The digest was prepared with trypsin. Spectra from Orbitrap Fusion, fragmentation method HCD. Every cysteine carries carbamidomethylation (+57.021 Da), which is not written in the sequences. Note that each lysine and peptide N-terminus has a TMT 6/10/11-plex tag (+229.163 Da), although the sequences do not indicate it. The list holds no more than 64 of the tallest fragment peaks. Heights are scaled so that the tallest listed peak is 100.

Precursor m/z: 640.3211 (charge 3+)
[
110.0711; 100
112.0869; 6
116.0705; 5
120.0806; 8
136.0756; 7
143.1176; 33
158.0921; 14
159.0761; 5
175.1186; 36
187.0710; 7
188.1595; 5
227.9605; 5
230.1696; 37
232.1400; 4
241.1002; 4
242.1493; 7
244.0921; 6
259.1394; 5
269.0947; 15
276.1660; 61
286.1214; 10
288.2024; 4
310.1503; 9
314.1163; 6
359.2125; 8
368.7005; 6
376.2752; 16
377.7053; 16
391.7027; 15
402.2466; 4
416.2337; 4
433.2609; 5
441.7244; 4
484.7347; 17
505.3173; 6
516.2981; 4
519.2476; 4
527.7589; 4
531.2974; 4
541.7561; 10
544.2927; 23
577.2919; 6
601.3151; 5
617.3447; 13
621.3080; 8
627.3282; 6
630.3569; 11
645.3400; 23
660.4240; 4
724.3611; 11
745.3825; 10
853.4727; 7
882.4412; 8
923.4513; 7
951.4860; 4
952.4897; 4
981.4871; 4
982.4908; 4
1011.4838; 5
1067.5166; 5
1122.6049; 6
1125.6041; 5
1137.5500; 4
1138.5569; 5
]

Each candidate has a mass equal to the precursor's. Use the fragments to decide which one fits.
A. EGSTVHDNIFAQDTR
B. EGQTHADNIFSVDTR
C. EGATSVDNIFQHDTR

B, which is EGQTHADNIFSVDTR.

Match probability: 0.99
Fragment annotation: 110.0711 [imm. H], 112.0869 [imm. R-NH3], 120.0806 [imm. F], 158.0921 [y(1)-NH3], 159.0761 [int AD-CO], 175.1186 [y(1)], 187.0710 [int AD], 230.1696 [cleaved tag], 259.1394 [y(2)-NH3], 276.1660 [y(2)], 310.1503 [int THA], 359.2125 [b(1)], 391.7027 [b(5)++], 416.2337 [b(2)], 484.7347 [b(7)++], 516.2981 [a(3)], 541.7561 [b(8)++], 544.2927 [b(3)], 577.2919 [y(5)], 617.3447 [a(4)], 627.3282 [b(4)-H2O], 645.3400 [b(4)], 724.3611 [y(6)], 951.4860 [y(8)], 952.4897 [y(8) isotope], 1137.5500 [y(10)], 1138.5569 [y(10) isotope]